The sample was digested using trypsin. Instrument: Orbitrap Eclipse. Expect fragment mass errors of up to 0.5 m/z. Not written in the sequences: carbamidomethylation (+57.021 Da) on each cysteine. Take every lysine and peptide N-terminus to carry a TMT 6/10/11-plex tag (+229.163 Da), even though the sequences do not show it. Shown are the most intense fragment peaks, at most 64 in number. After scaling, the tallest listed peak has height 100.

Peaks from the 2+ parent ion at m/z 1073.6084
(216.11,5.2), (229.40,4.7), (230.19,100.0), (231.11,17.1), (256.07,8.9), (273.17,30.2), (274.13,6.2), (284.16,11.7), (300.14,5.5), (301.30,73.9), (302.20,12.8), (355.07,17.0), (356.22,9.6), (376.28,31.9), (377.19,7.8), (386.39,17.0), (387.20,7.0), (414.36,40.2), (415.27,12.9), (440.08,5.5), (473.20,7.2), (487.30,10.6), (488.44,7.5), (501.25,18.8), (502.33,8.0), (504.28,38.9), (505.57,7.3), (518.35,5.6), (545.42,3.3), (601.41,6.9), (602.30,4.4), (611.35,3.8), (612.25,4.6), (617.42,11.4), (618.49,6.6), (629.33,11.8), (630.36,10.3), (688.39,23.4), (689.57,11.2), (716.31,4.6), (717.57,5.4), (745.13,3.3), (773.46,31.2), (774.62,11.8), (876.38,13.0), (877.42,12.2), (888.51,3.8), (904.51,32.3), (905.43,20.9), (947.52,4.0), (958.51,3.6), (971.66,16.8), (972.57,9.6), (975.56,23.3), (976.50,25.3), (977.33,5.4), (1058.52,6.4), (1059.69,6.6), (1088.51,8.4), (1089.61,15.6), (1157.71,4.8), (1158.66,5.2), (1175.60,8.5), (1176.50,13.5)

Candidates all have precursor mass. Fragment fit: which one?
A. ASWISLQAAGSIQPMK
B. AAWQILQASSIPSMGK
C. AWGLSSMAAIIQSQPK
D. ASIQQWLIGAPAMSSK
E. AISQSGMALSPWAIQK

Answer: E (AISQSGMALSPWAIQK).

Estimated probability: 99%
Assignments:
- y1, 376.28
- y2, 504.28
- y3, 617.42
- y4, 688.39
- y6, 971.66
- y7, 1058.52
- b1, 301.30
- b2, 414.36
- b3, 501.25
- b4, 629.33
- b6, 773.46
- b7, 904.51
- b8, 975.56
- b9, 1088.51
- b10, 1175.60
- y2-NH3, 487.30
- b4-H2O, 611.35
- b4-NH3, 612.25
- b8-NH3, 958.51
- b10-H2O, 1157.71
- b10-NH3, 1158.66
- a1, 273.17
- a2, 386.39
- a3, 473.20
- a4, 601.41
- a8, 947.52
- y1 13C, 377.19
- b2 13C, 415.27
- b3 13C, 502.33
- y4 13C, 689.57
- b6 13C, 774.62
- b7 13C, 905.43
- y6 13C, 972.57